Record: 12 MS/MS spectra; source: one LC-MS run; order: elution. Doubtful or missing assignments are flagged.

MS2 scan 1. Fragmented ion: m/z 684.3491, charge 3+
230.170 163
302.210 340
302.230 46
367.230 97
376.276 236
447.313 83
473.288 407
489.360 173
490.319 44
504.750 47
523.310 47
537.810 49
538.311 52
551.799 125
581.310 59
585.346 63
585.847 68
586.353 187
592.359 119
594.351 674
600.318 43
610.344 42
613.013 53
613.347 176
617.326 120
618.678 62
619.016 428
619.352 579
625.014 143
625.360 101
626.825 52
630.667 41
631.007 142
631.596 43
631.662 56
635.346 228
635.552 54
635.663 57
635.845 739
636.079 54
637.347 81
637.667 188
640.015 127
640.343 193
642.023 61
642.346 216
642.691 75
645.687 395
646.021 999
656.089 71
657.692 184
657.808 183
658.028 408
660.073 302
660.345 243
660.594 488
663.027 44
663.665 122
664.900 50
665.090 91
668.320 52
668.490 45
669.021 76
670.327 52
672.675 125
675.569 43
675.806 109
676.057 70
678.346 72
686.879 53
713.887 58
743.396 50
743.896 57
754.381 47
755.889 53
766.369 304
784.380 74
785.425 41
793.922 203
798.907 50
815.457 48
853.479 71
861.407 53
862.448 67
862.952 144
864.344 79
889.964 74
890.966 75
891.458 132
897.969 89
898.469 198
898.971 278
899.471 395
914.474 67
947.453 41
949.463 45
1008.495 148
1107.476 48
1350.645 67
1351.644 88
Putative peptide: (+229.16)-HTNS(+79.97)DIEINDRAK(+229.16) - 70%; alternatively (+229.16)-HT(+79.97)NSDIEINDRAK(+229.16) - 30%
Protein's organism: Plasmodium falciparum
Peak annotations, assuming the first: 376.276 y1, 447.313 y2, 302.210 y3^2, 473.288 y6^2, 537.810 y7^2, 594.351 y8^2, 367.230 b1, 864.344 b5, 815.457 y5-NH3, 585.346 y8-H2O^2, 743.396 y11-H3PO4^2, 793.922 y12-H3PO4^2, 766.369 b5-H3PO4, 1008.495 b7-H3PO4, 504.750 b7-H3PO4^2, 1350.645 b10-H3PO4, 678.346 precursor-H2O^3, 230.170 cleaved tag, 538.311 y7^2 M+1, 585.847 y8-H2O^2 M+1, 743.896 y11-H3PO4^2 M+1, 1351.644 b10-H3PO4 M+1

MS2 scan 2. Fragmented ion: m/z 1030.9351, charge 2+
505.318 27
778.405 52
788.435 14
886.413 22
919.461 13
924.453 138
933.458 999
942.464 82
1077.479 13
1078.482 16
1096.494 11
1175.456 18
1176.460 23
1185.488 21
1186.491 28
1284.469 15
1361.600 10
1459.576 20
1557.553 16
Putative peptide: (+229.16)-RYNDS(+79.97)DDS(+79.97)VDEK(+229.16) - 90%
Backbone bonds with an ion: 3 of 11; Protein's organism: Plasmodium falciparum
Peak annotations: 505.318 y2, 886.413 y5, 778.405 b4, 1175.456 b7, 788.435 y5-H3PO4, 1185.488 y8-H3PO4, 1077.479 b7-H3PO4, 1078.482 b7-H3PO4 M+1, 1176.460 b7 M+1, 1186.491 y8-H3PO4 M+1

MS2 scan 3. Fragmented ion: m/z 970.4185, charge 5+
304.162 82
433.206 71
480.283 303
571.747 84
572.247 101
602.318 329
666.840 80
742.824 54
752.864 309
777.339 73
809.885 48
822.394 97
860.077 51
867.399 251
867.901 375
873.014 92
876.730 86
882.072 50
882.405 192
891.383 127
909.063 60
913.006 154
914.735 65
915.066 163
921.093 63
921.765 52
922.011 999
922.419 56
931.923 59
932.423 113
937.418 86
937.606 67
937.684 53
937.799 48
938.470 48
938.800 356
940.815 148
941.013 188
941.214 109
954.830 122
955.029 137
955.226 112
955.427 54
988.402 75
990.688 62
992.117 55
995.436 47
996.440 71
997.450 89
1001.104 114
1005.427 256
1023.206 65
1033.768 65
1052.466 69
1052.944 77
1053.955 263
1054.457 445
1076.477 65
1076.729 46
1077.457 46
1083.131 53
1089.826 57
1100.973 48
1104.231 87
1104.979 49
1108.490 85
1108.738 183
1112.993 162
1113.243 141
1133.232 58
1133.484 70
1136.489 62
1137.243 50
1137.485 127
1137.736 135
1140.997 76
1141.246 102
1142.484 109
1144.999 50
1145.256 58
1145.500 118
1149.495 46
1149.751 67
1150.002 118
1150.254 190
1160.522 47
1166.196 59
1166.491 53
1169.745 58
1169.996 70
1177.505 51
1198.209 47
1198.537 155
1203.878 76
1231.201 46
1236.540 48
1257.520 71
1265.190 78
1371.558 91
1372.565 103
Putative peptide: (+229.16)-K(+229.16)EQDEDEGDNDEEDK(+229.16)NSNNNY(+79.97)NLNDHNNNTEEER - 60%; alternatively (+229.16)-K(+229.16)EQDEDEGDNDEEDK(+229.16)NS(+79.97)NNNYNLNDHNNNTEEER - 40%
Protein's organism: Plasmodium falciparum
Peak annotations, assuming the first: 304.162 y2, 433.206 y3, 777.339 y6, 891.383 y7, 1005.427 y8, 1142.484 y9, 571.747 y9^2, 1257.520 y10, 1371.558 y11, 742.824 y12^2, 914.735 y20^3, 480.283 b4^2, 602.318 b6^2, 666.840 b7^2, 752.864 b9^2, 809.885 b10^2, 867.399 b11^2, 931.923 b12^2, 996.440 b13^2, 1053.955 b14^2, 860.077 b16^3, 988.402 y8-NH3, 572.247 y9^2 M+1, 867.901 b11^2 M+1, 915.066 y20^3 M+1, 932.423 b12^2 M+1, 1054.457 b14^2 M+1, 1372.565 y11 M+1

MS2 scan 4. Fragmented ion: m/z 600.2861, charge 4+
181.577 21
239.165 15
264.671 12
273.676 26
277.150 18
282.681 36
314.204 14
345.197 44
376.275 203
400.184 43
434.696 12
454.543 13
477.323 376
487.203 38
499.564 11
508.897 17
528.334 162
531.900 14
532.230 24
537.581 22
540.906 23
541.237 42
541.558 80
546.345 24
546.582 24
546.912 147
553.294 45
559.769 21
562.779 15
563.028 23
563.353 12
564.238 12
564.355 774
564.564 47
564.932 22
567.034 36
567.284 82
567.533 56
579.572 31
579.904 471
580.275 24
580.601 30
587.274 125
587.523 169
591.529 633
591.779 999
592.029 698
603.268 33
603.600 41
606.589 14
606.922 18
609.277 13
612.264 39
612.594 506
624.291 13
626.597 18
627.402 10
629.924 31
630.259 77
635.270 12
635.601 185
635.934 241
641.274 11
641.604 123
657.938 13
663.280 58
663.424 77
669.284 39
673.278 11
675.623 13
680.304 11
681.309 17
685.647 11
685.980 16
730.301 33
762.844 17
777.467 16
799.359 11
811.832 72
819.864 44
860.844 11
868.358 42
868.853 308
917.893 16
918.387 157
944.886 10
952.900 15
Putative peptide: (+229.16)-DAHMNS(+79.97)LHENYNVSTK(+229.16) - 80%; alternatively (+229.16)-DAHMNSLHENY(+79.97)NVSTK(+229.16) - 5%
Protein's organism: Plasmodium falciparum
Peak annotations, assuming the first: 376.275 y1, 477.323 y2, 239.165 y2^2, 564.355 y3, 282.681 y3^2, 663.424 y4, 777.467 y5, 345.197 b1, 553.294 b3, 277.150 b3^2, 868.358 b12^2, 917.893 b13^2, 612.264 b13^3, 641.274 b14^3, 546.345 y3-H2O, 273.676 y3-H2O^2, 952.900 b14-NH3^2

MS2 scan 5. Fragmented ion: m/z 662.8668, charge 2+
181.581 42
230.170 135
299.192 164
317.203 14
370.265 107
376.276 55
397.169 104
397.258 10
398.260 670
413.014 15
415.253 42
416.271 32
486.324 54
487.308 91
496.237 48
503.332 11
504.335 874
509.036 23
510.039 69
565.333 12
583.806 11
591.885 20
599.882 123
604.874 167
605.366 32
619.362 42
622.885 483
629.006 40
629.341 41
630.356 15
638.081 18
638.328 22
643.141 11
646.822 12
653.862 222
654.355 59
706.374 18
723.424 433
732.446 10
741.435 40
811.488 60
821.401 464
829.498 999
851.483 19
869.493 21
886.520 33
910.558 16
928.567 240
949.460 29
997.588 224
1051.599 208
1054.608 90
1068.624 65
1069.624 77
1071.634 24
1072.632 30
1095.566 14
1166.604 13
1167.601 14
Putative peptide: (+229.16)-S(+79.97)VPLDQK(+229.16) - 99%
Backbone bonds with an ion: 6 of 6; Protein's organism: Plasmodium falciparum
Peak annotations: 376.276 y1, 504.335 y2, 619.362 y3, 732.446 y4, 829.498 y5, 415.253 y5^2, 928.567 y6, 397.169 b1, 496.237 b2, 706.374 b4, 821.401 b5, 949.460 b6, 486.324 y2-H2O, 487.308 y2-NH3, 811.488 y5-H2O, 910.558 y6-H2O, 398.260 b2-H3PO4, 723.424 b5-H3PO4, 851.483 b6-H3PO4, 653.862 precursor-H2O^2, 654.355 precursor-NH3^2, 230.170 cleaved tag

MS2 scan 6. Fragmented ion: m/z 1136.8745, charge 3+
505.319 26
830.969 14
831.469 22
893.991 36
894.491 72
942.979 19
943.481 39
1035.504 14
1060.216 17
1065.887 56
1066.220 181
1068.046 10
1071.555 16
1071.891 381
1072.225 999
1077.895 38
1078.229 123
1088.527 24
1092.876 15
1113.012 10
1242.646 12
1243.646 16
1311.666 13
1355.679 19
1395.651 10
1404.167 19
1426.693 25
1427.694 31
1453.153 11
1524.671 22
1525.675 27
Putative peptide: (+229.16)-NIHNASNVYS(+79.97)DGS(+79.97)NQVVENK(+229.16)DEK(+229.16) - 70%; alternatively (+229.16)-NIHNAS(+79.97)NVYSDGS(+79.97)NQVVENK(+229.16)DEK(+229.16) - 20%
Protein's organism: Plasmodium falciparum
Peak annotations, assuming the first: 505.319 y2, 830.969 y10^2, 942.979 y12^2, 1242.646 b9, 1524.671 b11, 893.991 y12-H3PO4^2, 1311.666 b10-H3PO4, 1426.693 b11-H3PO4, 831.469 y10^2 M+1, 894.491 y12-H3PO4^2 M+1, 943.481 y12^2 M+1, 1243.646 b9 M+1, 1427.694 b11-H3PO4 M+1, 1525.675 b11 M+1

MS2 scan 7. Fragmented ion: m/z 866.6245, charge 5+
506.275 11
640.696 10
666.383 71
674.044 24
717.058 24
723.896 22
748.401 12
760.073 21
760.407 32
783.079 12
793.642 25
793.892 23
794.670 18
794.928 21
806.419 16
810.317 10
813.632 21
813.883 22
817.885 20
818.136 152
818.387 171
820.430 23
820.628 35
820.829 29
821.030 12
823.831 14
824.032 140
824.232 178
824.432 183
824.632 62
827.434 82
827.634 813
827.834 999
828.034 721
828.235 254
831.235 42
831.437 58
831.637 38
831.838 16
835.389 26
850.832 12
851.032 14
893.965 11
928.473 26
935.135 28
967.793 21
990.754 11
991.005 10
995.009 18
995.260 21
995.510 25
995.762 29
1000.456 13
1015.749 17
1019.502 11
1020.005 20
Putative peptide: (+229.16)-LTEQEENGTK(+229.16)ES(+79.97)S(+79.97)EETK(+229.16)DDK(+229.16)PEENEK(+229.16) - 35%; alternatively (+229.16)-LTEQEENGTK(+229.16)ES(+79.97)SEET(+79.97)K(+229.16)DDK(+229.16)PEENEK(+229.16) - 20%; alternatively (+229.16)-LT(+79.97)EQEENGTK(+229.16)ESS(+79.97)EETK(+229.16)DDK(+229.16)PEENEK(+229.16) - 10%; alternatively (+229.16)-LTEQEENGT(+79.97)K(+229.16)ESS(+79.97)EETK(+229.16)DDK(+229.16)PEENEK(+229.16) - 5%
Peak annotations, assuming the first: 748.401 y4, 666.383 y7^2, 723.896 y8^2, 674.044 y11^3, 717.058 y12^3, 760.073 y13^3, 794.928 b10^2, 893.965 b12-H3PO4^2, 760.407 y13^3 M+1

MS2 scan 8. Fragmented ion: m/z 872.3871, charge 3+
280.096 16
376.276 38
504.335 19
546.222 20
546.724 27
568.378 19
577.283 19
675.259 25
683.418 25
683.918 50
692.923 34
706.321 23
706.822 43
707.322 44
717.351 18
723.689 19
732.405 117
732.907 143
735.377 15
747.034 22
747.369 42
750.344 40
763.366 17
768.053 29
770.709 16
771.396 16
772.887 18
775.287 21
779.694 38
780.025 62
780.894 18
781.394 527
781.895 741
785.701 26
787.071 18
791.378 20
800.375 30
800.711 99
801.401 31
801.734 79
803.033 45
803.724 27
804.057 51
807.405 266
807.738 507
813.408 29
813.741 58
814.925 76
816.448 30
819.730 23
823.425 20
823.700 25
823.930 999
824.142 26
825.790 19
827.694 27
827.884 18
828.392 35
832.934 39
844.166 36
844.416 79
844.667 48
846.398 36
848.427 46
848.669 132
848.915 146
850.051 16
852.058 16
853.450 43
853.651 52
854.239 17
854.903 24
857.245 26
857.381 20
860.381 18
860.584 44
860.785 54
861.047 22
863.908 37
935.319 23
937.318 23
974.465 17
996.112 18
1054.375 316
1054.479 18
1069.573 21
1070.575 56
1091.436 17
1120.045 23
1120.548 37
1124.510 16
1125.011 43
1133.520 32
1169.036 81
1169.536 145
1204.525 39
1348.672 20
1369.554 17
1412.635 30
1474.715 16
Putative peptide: (+229.16)-RLS(+79.97)S(+79.97)EEIK(+229.16)PAGC(+57.02)C(+57.02)SAAC(+57.02)T - 90%
Backbone bonds with an ion: 4 of 17; Protein's organism: Plasmodium falciparum
Peak annotations: 280.096 y2, 1054.375 y10, 706.321 y11^2, 1091.436 b6, 546.222 b6^2, 1204.525 b7, 781.394 b8^2, 568.378 b3-H3PO4, 735.377 b4-H3PO4, 732.405 b8-H3PO4^2, 772.887 b8-NH3^2, 816.448 b10-H3PO4^2, 1124.510 b15-NH3^2, 546.724 b6^2 M+1, 732.907 b8-H3PO4^2 M+1, 781.895 b8^2 M+1

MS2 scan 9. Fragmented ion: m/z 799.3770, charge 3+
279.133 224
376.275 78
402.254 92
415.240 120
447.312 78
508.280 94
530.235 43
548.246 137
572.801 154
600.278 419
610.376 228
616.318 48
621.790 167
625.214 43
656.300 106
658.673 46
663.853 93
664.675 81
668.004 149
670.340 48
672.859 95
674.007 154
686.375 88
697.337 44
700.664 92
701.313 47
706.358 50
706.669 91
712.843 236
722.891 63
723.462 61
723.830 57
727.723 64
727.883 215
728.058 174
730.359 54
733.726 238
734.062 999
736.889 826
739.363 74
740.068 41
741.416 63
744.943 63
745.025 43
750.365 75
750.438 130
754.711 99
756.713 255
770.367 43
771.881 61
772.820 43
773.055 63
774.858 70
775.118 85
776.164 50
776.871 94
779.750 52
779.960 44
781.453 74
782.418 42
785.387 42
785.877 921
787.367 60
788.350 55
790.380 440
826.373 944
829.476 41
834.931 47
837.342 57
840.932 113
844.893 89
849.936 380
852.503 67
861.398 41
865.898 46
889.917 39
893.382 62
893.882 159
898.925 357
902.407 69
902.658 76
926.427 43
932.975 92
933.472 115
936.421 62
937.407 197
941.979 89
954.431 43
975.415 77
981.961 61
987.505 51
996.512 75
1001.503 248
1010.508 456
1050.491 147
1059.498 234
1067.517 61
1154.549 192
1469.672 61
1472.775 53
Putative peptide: (+229.16)-K(+229.16)TDYS(+79.97)S(+79.97)EDEIYAK(+229.16) - 50%; alternatively (+229.16)-K(+229.16)TDY(+79.97)SS(+79.97)EDEIYAK(+229.16) - 25%; alternatively (+229.16)-K(+229.16)TDY(+79.97)S(+79.97)SEDEIYAK(+229.16) - 15%
Protein's organism: Plasmodium falciparum
Peak annotations, assuming the first: 376.275 y1, 447.312 y2, 610.376 y3, 723.462 y4, 852.503 y5, 402.254 b3^2, 772.820 b8^2, 837.342 b9^2, 893.882 b10^2, 975.415 b11^2, 723.830 b8-H3PO4^2, 788.350 b9-H3PO4^2, 844.893 b10-H3PO4^2, 926.427 b11-H3PO4^2

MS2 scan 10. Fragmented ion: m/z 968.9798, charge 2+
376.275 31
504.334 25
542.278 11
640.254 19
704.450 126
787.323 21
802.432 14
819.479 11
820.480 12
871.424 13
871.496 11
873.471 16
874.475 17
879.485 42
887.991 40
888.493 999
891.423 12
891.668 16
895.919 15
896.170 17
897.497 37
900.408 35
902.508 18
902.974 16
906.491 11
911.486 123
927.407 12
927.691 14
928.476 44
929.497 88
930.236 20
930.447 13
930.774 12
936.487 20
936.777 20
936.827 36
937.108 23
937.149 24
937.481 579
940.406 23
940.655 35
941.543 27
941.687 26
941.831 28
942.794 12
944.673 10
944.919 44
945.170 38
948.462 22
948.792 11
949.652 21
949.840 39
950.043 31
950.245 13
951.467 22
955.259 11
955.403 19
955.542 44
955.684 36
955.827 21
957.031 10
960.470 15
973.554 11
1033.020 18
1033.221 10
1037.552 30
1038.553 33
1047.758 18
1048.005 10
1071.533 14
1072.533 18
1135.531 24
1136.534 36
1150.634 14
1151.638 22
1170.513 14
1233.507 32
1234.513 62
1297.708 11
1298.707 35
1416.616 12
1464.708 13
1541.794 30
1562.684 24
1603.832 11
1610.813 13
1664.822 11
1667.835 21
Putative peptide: (+229.16)-S(+79.97)NEFLAM(+15.99)DSIQK(+229.16) - 90%
Backbone bonds with an ion: 7 of 11; Protein's organism: Plasmodium falciparum
Peak annotations: 376.275 y1, 504.334 y2, 704.450 y4, 819.479 y5, 1037.552 y7, 1150.634 y8, 1297.708 y9, 640.254 b3, 787.323 b4, 900.408 b5, 1233.507 b8, 973.554 y7-CH4SO, 542.278 b3-H3PO4, 802.432 b5-H3PO4, 873.471 b6-H3PO4, 1135.531 b8-H3PO4, 960.470 precursor-NH3^2, 874.475 b6-H3PO4 M+1, 1038.553 y7 M+1

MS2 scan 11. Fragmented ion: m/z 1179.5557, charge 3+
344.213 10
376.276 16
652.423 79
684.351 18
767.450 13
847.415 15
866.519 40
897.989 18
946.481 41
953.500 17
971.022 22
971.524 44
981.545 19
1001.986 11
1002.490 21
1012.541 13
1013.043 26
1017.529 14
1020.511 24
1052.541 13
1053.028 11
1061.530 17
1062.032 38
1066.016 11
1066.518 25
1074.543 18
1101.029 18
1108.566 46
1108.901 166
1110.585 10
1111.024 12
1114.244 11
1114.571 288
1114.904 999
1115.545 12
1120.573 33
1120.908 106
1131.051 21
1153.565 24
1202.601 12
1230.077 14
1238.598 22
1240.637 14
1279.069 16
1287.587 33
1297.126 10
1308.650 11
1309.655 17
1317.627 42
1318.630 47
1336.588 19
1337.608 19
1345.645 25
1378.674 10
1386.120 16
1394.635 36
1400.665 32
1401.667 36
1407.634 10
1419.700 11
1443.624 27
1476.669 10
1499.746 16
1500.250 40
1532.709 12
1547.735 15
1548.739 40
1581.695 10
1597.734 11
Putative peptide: (+229.16)-NPNEYVQQDT(+79.97)FK(+229.16)QS(+79.97)EEDVDYLK(+229.16) - 99%
Backbone bonds with an ion: 15 of 21; Protein's organism: Plasmodium falciparum
Peak annotations: 376.276 y1, 652.423 y3, 767.450 y4, 866.519 y5, 981.545 y6, 1110.585 y7, 344.213 b1, 684.351 b4, 847.415 b5, 946.481 b6, 1074.543 b7, 1202.601 b8, 1317.627 b9, 1001.986 b12^2, 1066.016 b13^2, 1308.650 y9-H3PO4, 971.022 y12-H3PO4^2, 1061.530 y13-H3PO4^2, 1287.587 y16-NH3^2, 1400.665 b10-H3PO4, 1547.735 b11-H3PO4, 971.524 y12-H3PO4^2 M+1, 1002.490 b12^2 M+1, 1062.032 y13-H3PO4^2 M+1, 1066.518 b13^2 M+1, 1309.655 y9-H3PO4 M+1, 1318.630 b9 M+1, 1401.667 b10-H3PO4 M+1

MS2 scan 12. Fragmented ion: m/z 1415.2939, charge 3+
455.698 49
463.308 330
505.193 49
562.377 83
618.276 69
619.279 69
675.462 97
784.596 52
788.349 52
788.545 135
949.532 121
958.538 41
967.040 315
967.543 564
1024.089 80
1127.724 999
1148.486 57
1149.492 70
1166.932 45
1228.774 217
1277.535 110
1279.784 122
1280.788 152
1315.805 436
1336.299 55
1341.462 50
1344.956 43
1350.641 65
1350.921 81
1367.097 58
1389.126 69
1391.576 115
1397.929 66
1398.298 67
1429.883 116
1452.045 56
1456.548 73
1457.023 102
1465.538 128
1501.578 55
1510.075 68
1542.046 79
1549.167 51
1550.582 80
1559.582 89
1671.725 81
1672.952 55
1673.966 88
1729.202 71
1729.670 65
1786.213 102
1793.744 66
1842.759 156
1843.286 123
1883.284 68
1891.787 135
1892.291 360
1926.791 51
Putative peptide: (+229.16)-SEQTNDDEENS(+79.97)DT(+79.97)DNDLPYDEISTPEILLVSK(+229.16) - 90%
Backbone bonds with an ion: 12 of 31; Protein's organism: Plasmodium falciparum
Peak annotations: 463.308 y2, 562.377 y3, 675.462 y4, 788.545 y5, 1127.724 y8, 1228.774 y9, 1315.805 y10, 1672.952 y13, 967.040 y15^2, 1148.486 b8, 1277.535 b9, 1391.576 b10, 505.193 PYDE internal, 618.276 PYDEI internal, 967.543 y15^2 M+1, 1149.492 b8 M+1, 1673.966 y13 M+1

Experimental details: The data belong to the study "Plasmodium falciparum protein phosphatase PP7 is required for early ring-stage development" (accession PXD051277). The biological material was derived from Plasmodium falciparum 3D7. Experimental condition: strain: 3D7 DiCre PP7-HA:loxP; material: schizonts (saponin-lysed parasite pellet); medium: RPMI 1640 with Albumax II in human erythrocytes; extract: SMOAC phosphopeptide enrichment, basic reversed-phase fractionation; tmt channels: vehicle (DMSO) vs rapamycin-induced PP7 disruption, 5 each; fraction: fraction 4. Digestion of the proteins employed trypsin. Acquisition: CID on Orbitrap Eclipse.